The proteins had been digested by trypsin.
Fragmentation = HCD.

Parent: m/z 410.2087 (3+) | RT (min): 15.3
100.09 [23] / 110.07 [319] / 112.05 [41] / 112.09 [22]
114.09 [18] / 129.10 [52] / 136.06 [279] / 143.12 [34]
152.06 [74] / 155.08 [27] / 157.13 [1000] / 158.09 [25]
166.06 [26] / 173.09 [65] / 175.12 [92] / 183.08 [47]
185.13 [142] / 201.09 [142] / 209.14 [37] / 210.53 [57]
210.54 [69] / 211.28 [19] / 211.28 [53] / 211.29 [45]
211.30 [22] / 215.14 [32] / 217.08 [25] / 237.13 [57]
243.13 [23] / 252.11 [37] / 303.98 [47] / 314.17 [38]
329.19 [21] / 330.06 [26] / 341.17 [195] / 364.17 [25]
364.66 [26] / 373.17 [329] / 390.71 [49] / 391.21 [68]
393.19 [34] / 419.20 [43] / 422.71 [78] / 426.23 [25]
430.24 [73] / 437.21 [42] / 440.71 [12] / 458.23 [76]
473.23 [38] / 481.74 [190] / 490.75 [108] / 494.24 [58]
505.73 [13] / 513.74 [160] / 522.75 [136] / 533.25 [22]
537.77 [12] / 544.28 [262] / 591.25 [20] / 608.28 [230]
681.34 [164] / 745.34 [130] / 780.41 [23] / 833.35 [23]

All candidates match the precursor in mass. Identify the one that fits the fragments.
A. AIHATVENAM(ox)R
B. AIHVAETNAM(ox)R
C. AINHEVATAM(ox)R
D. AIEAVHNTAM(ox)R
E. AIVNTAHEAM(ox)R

Which one? D, AIEAVHNTAM(ox)R. Matched ions (b and y): 4 for A, 5 for B, 5 for C, 11 for D and 4 for E.

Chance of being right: 99%
Annotated peaks: 110.07 (imm H), 112.09 (imm R-NH3), 155.08 (int TA-H2O), 157.13 (a2), 158.09 (y1-NH3), 173.09 (int TA), 175.12 (y1), 183.08 (int EA-H2O), 185.13 (b2), 201.09 (int EA), 209.14 (int VH-CO), 215.14 (int IE-CO), 237.13 (int VH), 243.13 (int IE), 252.11 (int HN), 314.17 (b3), 329.19 (y3-CH4SO), 341.17 (y6-CH4SO++), 364.17 (y6-H2O++), 364.66 (y6-NH3++), 373.17 (y6++), 390.71 (y7-CH4SO++), 393.19 (y3), 422.71 (y7++), 426.23 (y8-CH4SO++), 430.24 (y4-CH4SO), 437.21 (int EAVH), 458.23 (y8++), 490.75 (y9-CH4SO++), 494.24 (y4), 513.74 (y9-H2O++), 522.75 (y9++), 544.28 (y5-CH4SO), 591.25 (y5-NH3), 608.28 (y5), 681.34 (y6-CH4SO), 745.34 (y6), 780.41 (y7-CH4SO)